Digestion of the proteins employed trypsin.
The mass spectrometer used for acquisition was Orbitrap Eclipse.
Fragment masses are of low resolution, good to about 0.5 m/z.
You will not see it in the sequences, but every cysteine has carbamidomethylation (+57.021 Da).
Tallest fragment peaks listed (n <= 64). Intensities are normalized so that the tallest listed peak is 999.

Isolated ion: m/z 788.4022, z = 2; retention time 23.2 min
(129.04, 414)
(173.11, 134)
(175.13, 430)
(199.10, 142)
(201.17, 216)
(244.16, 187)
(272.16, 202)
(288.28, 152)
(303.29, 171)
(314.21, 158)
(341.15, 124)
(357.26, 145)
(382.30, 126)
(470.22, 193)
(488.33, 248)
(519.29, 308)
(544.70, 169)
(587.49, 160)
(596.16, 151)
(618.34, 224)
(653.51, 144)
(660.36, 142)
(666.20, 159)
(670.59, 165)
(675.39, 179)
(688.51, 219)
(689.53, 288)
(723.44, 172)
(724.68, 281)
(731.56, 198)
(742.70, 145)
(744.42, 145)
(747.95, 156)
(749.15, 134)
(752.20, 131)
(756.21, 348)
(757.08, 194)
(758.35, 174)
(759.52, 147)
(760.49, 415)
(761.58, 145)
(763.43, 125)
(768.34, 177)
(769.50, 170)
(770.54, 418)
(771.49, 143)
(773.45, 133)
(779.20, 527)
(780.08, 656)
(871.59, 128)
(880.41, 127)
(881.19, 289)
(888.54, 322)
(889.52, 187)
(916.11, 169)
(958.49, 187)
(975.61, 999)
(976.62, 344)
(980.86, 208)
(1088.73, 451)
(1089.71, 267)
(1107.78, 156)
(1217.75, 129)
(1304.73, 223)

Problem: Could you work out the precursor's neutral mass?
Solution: With 1.00728 as the proton mass, (m/z − 1.00728) × 2 = 1574.790 Da.

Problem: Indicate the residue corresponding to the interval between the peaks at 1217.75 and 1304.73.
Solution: They sit 86.98 apart, and that matches serine (S) (residue mass 87.03).

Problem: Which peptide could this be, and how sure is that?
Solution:
1) EAASELSQAAVSEKR	99%

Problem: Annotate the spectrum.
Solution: y1 = 175.13; y2 = 303.29; y4 = 519.29; y5 = 618.34; y6 = 689.53; y7 = 760.49; y8 = 888.54; y9 = 975.61; y10 = 1088.73; y11 = 1217.75; y12 = 1304.73; b2 = 201.17; b3 = 272.16; b5 = 488.33; b10 = 958.49; y8-NH3 = 871.59; b4-H2O = 341.15; b5-H2O = 470.22; a2 = 173.11; a3 = 244.16; b7 or y13²⁺ = 688.51; p-H2O²⁺ = 779.20; y7 iso1 = 761.58; y8 iso1 = 889.52; y9 iso1 = 976.62; y10 iso1 = 1089.71

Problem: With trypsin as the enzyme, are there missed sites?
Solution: 1 (after K14).

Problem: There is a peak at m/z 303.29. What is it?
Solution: The peak at m/z 303.29 is y2: the last 2 residues (KR), charge 1+.

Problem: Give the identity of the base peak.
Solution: Peak at m/z 975.61, assigned y9: the last 9 residues (SQAAVSEKR), charge 1+.

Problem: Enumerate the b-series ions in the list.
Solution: b2, b3, b5 and b10.